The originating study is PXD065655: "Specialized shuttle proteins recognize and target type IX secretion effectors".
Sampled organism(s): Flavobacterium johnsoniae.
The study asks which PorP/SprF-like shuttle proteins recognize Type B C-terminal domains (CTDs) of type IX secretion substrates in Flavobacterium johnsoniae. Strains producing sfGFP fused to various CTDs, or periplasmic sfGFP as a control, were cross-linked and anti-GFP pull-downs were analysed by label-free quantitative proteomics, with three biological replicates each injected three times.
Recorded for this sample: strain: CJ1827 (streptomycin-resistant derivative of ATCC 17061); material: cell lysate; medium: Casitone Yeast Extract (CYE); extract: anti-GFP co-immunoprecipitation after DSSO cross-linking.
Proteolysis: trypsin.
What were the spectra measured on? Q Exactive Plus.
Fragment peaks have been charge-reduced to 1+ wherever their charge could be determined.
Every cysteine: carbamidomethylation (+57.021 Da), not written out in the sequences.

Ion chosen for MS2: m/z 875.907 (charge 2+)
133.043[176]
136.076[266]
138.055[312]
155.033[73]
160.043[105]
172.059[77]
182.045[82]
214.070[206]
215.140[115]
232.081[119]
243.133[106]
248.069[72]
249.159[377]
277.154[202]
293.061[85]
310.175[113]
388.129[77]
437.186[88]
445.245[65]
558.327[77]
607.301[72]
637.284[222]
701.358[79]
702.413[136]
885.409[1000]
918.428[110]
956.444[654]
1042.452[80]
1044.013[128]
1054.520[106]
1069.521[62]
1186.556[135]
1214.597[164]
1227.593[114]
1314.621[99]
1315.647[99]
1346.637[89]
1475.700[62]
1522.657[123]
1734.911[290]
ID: YICSGTIAPNSNYYK, 99%
Modifications: only the fixed ones
Molecular formula: C78H115N19O25S
Monoisotopic mass: 1749.8032 Da
Explained intensity: 50%
Source protein: Uncharacterized protein (SAMN05444388_10470, A0A1M5M806)
Position in protein: 548-562
Precursor neutral mass: 1749.799 Da
Order taken from the database: Y1-I2, G5-T6, P9-Y13, Y14-K15
What each peak is: y2 310.175, y7 885.409, y8 956.444, y9 1069.521, y11 1227.593, y12 1314.621, b2 277.154, b3 437.186, a2 249.159, int TI 215.140, int CS 248.069, Imm-C(cam) 133.043, Imm-Y 136.076